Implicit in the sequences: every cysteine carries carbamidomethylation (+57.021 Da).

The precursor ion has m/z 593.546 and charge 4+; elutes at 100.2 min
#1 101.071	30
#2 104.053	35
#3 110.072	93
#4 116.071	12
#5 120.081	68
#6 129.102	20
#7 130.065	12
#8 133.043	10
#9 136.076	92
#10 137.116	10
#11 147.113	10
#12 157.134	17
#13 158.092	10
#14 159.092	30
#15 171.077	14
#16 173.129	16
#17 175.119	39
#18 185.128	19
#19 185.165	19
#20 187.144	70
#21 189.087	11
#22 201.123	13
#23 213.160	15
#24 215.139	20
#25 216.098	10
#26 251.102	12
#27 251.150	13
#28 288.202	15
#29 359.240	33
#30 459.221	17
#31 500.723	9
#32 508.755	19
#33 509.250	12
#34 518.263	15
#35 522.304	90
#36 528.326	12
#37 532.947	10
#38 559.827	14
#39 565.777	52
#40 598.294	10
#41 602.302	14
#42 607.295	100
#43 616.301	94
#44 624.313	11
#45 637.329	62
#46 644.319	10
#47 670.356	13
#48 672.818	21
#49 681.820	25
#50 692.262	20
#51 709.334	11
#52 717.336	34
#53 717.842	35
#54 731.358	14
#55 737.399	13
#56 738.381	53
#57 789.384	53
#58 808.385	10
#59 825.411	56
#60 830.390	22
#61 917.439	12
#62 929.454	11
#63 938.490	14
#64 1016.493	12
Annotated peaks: 101.071 -> immonium Q, 104.053 -> immonium M, 110.072 -> immonium H, 136.076 -> immonium Y, 157.134 -> internal-AL-28, 158.092 -> y1-17, 159.092 -> immonium W, 171.077 -> internal-ST-18, 173.129 -> internal-LS-28, 175.119 -> y1, 185.128 -> internal-AL, 187.144 -> a2, 189.087 -> internal-ST, 201.123 -> internal-LS, 215.139 -> b2, 216.098 -> internal-NT, 288.202 -> y2, 359.240 -> y3, 459.221 -> b8^2, 508.755 -> b9^2, 522.304 -> y4, 565.777 -> b10^2, 607.295 -> b11-18^2, 616.301 -> b11^2, 637.329 -> y5, 672.818 -> b12-18^2, 681.820 -> b12^2, 717.336 -> b13^2, 717.842 -> b13^2 iso1, 731.358 -> b7, 738.381 -> y6, 808.385 -> y7-17, 825.411 -> y7, 917.439 -> b8, 938.490 -> y8
Plausible peptides:
1. TLQGHGHWVNTMALSTDYALR (prob. 99%)
Modifications: none
Monoisotopic mass: 2370.1539 Da
Explained intensity: 73%
Bonds covered: 15 of 20
Protein: Notchless protein homolog 1 (NLE1, Q9NVX2)
Residues: 282-302
Organism: Homo sapiens
Observed mass: 2370.155 Da
Order taken from the database: T1-L2, Q3-H7

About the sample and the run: The sample was obtained from Homo sapiens. The sample: material: cultured cells; method: SILAC triplex (light, medium, heavy), Q Exactive HCD DDA; mixed cell types: embryonic stem cells, embryonic stem cell-derived MSC, bone marrow-derived MSC; extract: chromatin-bound protein fraction; fraction: 8. Enzyme: trypsin. Fragmentation type: HCD.